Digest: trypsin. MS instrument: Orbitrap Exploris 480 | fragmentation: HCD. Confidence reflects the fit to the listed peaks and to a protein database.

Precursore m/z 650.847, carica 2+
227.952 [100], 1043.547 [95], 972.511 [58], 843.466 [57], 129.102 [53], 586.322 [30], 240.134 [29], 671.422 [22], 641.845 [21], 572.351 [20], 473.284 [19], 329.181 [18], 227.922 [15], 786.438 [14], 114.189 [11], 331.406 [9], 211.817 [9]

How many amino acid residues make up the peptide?
The peptide has 12 residues.

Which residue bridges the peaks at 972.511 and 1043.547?
The gap comes to 71.036. The residue that fits is alanine (A), residue mass 71.037.

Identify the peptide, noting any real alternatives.
EKAEGDVVALNR - 99%

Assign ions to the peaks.
- 473.284: y4
- 572.351: y5
- 671.422: y6
- 786.438: y7
- 843.466: y8
- 972.511: y9
- 1043.547: y10
- 586.322: y11²⁺
- 329.181: b3
- 240.134: b2-H2O
- 641.845: prec-H2O²⁺

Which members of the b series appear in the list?
b3.

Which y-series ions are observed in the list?
y4, y5, y6, y7, y8, y9, y10 and y11.

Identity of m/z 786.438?
m/z 786.438 represents y7, namely the last 7 residues (DVVALNR), charge 1+.